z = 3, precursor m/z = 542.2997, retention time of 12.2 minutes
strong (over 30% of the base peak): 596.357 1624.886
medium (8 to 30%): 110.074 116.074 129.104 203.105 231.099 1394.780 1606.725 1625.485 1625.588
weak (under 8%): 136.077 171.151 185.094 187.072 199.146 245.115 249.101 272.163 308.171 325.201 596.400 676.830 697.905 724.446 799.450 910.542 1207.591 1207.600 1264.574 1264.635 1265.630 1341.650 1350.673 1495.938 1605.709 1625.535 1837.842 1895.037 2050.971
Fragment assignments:
a2	203.105
b2	231.099
y3	272.163
internal PAR	325.201
y6	596.357
y12 2+	697.905
y7	724.446
y8	910.542
y12	1394.780
p	1624.886
Proposed sequence: TEELKNWKPARPVG
Confidence: 90%
Mods: none
Chemical formula: C73H117N21O21
Error: +2.4 ppm
Explained intensity: 56%
Species: Homo sapiens

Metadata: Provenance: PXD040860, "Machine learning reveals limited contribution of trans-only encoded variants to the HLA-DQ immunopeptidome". The sample analysed here came from Homo sapiens. Experimental condition: run type: fraction series; strain: IHW09100; material: HLA-homozygous B lymphoblastoid cells; medium: RPMI with 15% fetal bovine serum and sodium pyruvate; extract: HLA-DQ-bound peptides (SPVL3 antibody affinity eluate); fraction: RP-HPLC fraction 18. A protease was not used on the sample before the peptides were measured. The mass spectrometer used for acquisition was TripleTOF 5600.